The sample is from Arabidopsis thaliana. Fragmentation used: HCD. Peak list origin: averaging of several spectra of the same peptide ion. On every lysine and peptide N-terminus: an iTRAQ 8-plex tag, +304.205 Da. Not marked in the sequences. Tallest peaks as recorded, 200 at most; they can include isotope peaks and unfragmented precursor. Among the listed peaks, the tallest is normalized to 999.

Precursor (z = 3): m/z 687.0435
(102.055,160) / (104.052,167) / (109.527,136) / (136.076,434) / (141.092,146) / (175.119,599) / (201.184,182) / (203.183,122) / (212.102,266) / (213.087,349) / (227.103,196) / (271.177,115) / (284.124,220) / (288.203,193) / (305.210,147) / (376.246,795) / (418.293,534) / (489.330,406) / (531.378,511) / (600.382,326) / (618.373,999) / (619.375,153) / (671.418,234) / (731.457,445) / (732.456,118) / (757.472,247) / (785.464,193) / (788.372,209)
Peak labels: 175.119 y1; 288.203 y2; 600.382 y6; 671.418 y7; 785.464 y8; 376.246 b1; 489.330 b2; 618.373 b3; 731.457 b4; 271.177 y2-NH3; 213.087 internal-PN(deam); 284.124 internal-PN(deam)A; 102.055 Imm-E; 104.052 Imm-M; 305.210 intact tag; 619.375 b3 isotope; 732.456 b4 isotope
Top candidate: AIELPN(deam)AMENAGAALIR (very likely, 90%); or AIELPNAMEN(deam)AGAALIR (long shot, 5%)
The peaks do not settle the modification site.
Share of listed intensity explained: 65%
Protein match: Chaperonin 60 subunit alpha 1, chloroplastic (CPN60A1, P21238)
Protein's organism: Arabidopsis thaliana